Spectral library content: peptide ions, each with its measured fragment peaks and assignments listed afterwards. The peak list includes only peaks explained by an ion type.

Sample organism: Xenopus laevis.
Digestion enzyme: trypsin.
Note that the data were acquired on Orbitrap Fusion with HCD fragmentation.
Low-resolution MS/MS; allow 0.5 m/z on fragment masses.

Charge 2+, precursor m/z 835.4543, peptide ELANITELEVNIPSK
[
> 1428.81/7 <y(13) M+1>
> 1427.77/6 <y(13)>
> 1356.75/9 <y(12)>
> 1243.69/9 <y(11) M+1>
> 1242.75/18 <y(11)>
> 1130.57/44 <y(10) M+1>
> 1129.61/84 <y(10)>
> 1029.42/17 <y(9) M+1>
> 1028.46/26 <y(9)>
> 1010.59/6 <y(9)-H2O>
> 900.38/13 <y(8) M+1>
> 899.44/31 <y(8)>
> 867.40/6 <b(8)-NH3>
> 786.39/26 <y(7)>
> 771.26/11 <b(7)>
> 754.28/11 <b(7)-NH3>
> 753.34/10 <b(7)-H2O>
> 657.38/15 <y(6)>
> 625.27/8 <b(6)-NH3>
> 558.33/21 <y(5)>
> 541.21/18 <b(5)>
> 523.25/24 <b(5)-H2O>
> 513.32/9 <a(5)>
> 444.34/13 <y(4)>
> 428.20/25 <b(4)>
> 411.14/14 <b(4)-NH3>
> 410.21/13 <b(4)-H2O>
> 331.15/100 <y(3)>
> 314.16/11 <b(3)>
> 296.11/13 <b(3)-H2O>
> 243.05/28 <b(2)>
> 234.10/13 <y(2)>
> 215.12/48 <a(2)>
> 147.06/10 <y(1)>
> 129.16/7 <y(1)-H2O>
]
How sure: 99%

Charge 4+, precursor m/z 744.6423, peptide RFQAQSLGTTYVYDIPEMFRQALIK
[
> 1623.84/10 <y(13)>
> 1233.56/47 <y(10) M+1>
> 1232.62/60 <y(10)>
> 1090.53/19 <b(10)>
> 1073.52/33 <y(18)(2+) or b(10)-NH3>
> 1072.62/26 <b(10)-H2O>
> 994.23/26 <y(16)(2+)>
> 989.46/15 <b(9)>
> 943.81/25 <y(15)(2+) or b(24)(3+)>
> 888.47/35 <b(8)>
> 862.03/71 <y(14)(2+)>
> 831.35/34 <b(7)>
> 812.56/100 <y(13)(2+)>
> 731.28/29 <y(12)(2+)>
> 718.35/36 <b(6)>
> 673.49/50 <y(11)(2+)>
> 631.35/32 <b(5)>
> 617.30/42 <y(10)(2+)>
> 444.61/20 <b(8)(2+)>
> 432.19/12 <b(3)>
> 359.90/21 <b(6)(2+)>
> 316.47/13 <b(5)(2+)>
> 260.17/29 <y(2)>
> 242.12/21 <y(2)-H2O>
> 147.08/36 <y(1)>
> 136.15/68 <immonium Y>
]
How sure: 99%

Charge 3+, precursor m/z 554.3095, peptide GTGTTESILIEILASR
[
> 915.56/16 <y(8) M+1>
> 914.51/29 <y(8)>
> 801.44/25 <y(7)>
> 729.34/22 <b(8)-H2O>
> 689.28/52 <y(6) M+1>
> 688.24/100 <y(6)>
> 559.23/59 <y(5)>
> 447.16/20 <y(4) M+1>
> 446.19/81 <y(4)>
> 333.28/55 <y(3)>
> 280.31/15 <y(5)(2+)>
> 262.09/41 <y(2)>
> 175.19/25 <y(1)>
> 158.99/19 <b(2)>
]
How sure: 99%

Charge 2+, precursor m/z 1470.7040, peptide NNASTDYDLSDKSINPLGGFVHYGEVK
[
> 1946.90/11 <y(18)>
> 1745.89/16 <y(16) M+1>
> 1744.86/15 <y(16)>
> 1639.66/15 <b(15) M+1>
> 1638.76/14 <b(15)>
> 1617.82/13 <y(15) M+1>
> 1616.79/19 <y(15)>
> 1507.71/22 <b(14)-NH3>
> 1461.93/90 <precursor-H2O(2+)>
> 1416.60/50 <y(13)>
> 1348.39/49 <b(25)(2+)>
> 1303.71/65 <y(12) M+1>
> 1302.68/100 <y(12)>
> 1277.84/13 <y(23)(2+)>
> 1169.69/57 <y(21)(2+)>
> 1093.53/27 <y(10) M+1>
> 1092.45/47 <y(10)>
> 1035.46/21 <y(9)>
> 1030.73/18 <y(19)(2+)>
> 978.40/16 <y(8)>
> 977.39/15 <b(9)-NH3>
> 882.26/14 <b(8) M+1>
> 881.32/28 <b(8)>
> 864.15/15 <y(16)-H2O(2+) or b(8)-NH3>
> 831.50/26 <y(7)>
> 733.43/22 <y(6) M+1>
> 732.34/67 <y(6)>
> 603.18/18 <b(6)>
> 596.32/17 <y(5) M+1>
> 595.33/46 <y(5)>
> 586.21/37 <b(6)-NH3>
> 471.21/11 <b(5)-NH3>
> 432.20/60 <y(4)>
> 300.20/53 <b(3)>
> 246.22/11 <y(2)>
> 229.05/40 <b(2)>
]
How sure: 99%

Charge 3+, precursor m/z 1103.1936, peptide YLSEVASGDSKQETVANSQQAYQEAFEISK
[
> 1516.48/41 <y(28)(2+)>
> 1408.54/55 <y(26)(2+)>
> 1358.93/52 <y(25)(2+)>
> 1313.67/44 <y(11)>
> 1279.69/35 <y(23)(2+)>
> 1185.54/66 <y(10)>
> 1114.56/94 <y(9)>
> 952.66/42 <y(8) M+1>
> 951.52/79 <y(8)>
> 907.30/50 <y(16)(2+)>
> 857.49/40 <y(15)(2+)>
> 624.25/46 <y(5) M+1>
> 623.30/87 <y(5)>
> 476.31/42 <y(4)>
> 347.20/76 <y(3)>
> 277.21/52 <b(2)>
> 249.14/93 <a(2)>
> 234.12/48 <y(2)>
> 136.12/100 <immonium Y>
]
How sure: 99%